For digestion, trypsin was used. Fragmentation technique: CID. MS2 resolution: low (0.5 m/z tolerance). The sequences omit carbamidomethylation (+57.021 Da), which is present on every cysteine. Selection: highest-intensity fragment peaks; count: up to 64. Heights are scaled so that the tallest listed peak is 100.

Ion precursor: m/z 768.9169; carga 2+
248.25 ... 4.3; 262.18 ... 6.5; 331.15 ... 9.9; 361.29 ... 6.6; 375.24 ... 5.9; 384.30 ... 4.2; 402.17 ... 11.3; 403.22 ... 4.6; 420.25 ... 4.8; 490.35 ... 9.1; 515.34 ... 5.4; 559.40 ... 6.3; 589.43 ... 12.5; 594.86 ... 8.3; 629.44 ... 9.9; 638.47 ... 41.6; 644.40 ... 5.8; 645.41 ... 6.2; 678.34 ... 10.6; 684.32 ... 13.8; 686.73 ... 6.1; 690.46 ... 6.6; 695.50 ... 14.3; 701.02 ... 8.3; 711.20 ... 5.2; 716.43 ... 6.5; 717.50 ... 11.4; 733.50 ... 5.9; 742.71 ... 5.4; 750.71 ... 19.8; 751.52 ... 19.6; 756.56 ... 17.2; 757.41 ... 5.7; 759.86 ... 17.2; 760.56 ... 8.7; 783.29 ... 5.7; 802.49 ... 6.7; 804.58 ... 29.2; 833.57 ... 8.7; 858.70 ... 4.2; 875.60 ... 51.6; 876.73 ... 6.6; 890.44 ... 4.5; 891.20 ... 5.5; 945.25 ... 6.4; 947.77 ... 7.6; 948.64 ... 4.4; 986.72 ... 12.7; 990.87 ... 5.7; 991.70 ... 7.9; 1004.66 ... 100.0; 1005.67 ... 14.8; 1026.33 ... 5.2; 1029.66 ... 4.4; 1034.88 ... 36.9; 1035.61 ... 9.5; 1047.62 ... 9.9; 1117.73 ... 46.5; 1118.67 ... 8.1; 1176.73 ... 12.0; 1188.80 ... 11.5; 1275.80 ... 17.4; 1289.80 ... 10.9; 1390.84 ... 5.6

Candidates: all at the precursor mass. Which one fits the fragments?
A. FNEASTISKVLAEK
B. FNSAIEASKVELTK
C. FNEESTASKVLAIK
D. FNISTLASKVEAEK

Choice B (FNSAIEASKVELTK).

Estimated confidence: 99%
Annotated peaks: y2 248.25 | b2 262.18 | b3-18 331.15 | y3 361.29 | b4-18 402.17 | b4 420.25 | y4 490.35 | b5-18 515.34 | y10(2+) 559.40 | y5 589.43 | y11(2+) 594.86 | y12-18(2+) 629.44 | y12(2+) 638.47 | b6-18 644.40 | b6-17 645.41 | y13(2+) 695.50 | b7-17 716.43 | y6 717.50 | b7 733.50 | p-18(2+) 759.86 | b8-18 802.49 | y7 804.58 | y8-17 858.70 | y8 875.60 | y8 isotope 876.73 | y9-18 986.72 | y9 1004.66 | y9 isotope 1005.67 | b10-18 1029.66 | b10 1047.62 | y10 1117.73 | y10 isotope 1118.67 | b11 1176.73 | y11 1188.80 | y12 1275.80 | b12 1289.80 | b13 1390.84